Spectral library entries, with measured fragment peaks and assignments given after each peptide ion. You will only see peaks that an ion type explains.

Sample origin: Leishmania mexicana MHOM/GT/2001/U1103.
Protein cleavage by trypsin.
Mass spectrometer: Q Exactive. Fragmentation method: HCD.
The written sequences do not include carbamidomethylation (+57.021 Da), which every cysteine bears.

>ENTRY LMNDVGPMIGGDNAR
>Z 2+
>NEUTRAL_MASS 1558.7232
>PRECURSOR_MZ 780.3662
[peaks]
{217.137, 27%} "a2"; {230.077, 17%} "internal-GGD"; {245.132, 15%} "b2"; {329.145, 15%} "internal-NDV"; {360.199, 23%} "y3"; {361.117, 16%} "internal-MND"; {474.202, 13%} "b4"; {532.247, 6%} "y5"; {589.269, 30%} "y6"; {702.352, 11%} "y7"
{833.387, 5%} "y8"; {930.446, 40%} "y9"; {970.440, 6%} "y10-NH3"; {987.466, 100%} "y10"; {1086.534, 18%} "y11"; {1201.569, 6%} "y12"; {1315.611, 8%} "y13"
$$$$
Certainty: confident

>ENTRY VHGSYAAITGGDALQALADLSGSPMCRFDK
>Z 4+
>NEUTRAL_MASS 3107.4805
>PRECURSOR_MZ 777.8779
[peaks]
{185.129, 10%} "internal-AI"; {195.088, 6%} "internal-HG"; {200.103, 6%} "internal-QA"; {215.139, 5%} "internal-IT"; {216.098, 6%} "internal-TGG"; {230.077, 11%} "internal-GGD"; {237.135, 21%} "b2"; {242.150, 9%} "internal-LQ"; {294.156, 6%} "b3"; {300.155, 14%} "internal-DAL"
{301.114, 11%} "internal-GGDA"; {313.187, 18%} "internal-ALQ"; {331.124, 20%} "internal-TGGD"; {371.193, 5%} "internal-ALAD"; {381.187, 6%} "b4"; {384.224, 5%} "internal-ALQA"; {526.240, 6%} "b5-H2O"; {544.252, 9%} "b5"; {597.281, 6%} "b6-H2O"; {615.289, 38%} "b6"
{658.330, 20%} "a7"; {668.314, 12%} "b7-H2O"; {686.325, 100%} "b7"; {725.334, 7%} "y5"; {742.335, 7%} "y13++"; {798.878, 6%} "y14++"; {799.408, 38%} "b8"; {807.322, 6%} "internal-PMCRFD"; {834.394, 6%} "y15++"; {889.919, 7%} "y16-NH3++"
{898.430, 5%} "y16++"; {953.432, 43%} "y7"; {1040.463, 10%} "y8"; {1097.486, 26%} "y9"; {1129.527, 6%} "b12"; {1184.518, 43%} "y10"; {1200.566, 10%} "b13"; {1297.604, 28%} "y11"; {1412.630, 22%} "y12"; {1483.664, 27%} "y13"
{1596.754, 14%} "y14"; {1667.785, 15%} "y15"; {1795.851, 6%} "y16"
$$$$
Certainty: confident

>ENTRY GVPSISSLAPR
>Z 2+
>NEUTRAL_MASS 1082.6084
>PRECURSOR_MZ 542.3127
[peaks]
{185.092, 36%} "internal-PS"; {201.123, 10%} "internal-SI"; {255.145, 23%} "y2-NH3"; {270.145, 6%} "internal-SIS-H2O"; {272.172, 11%} "y2"; {280.165, 12%} "internal-PSI-H2O"; {288.155, 5%} "internal-SIS"; {298.176, 5%} "internal-PSI"; {326.181, 6%} "y3-NH3"; {343.209, 10%} "y3"
{359.192, 3%} "internal-SSLA"; {385.207, 3%} "internal-PSIS"; {456.294, 10%} "y4"; {464.266, 5%} "y9++"; {612.346, 4%} "y6-H2O"; {630.356, 100%} "y6"; {725.427, 2%} "y7-H2O"; {741.407, 13%} "b8"; {743.441, 54%} "y7"; {830.472, 96%} "y8"
{909.522, 3%} "y9-H2O"; {927.525, 32%} "y9"
$$$$
Certainty: confident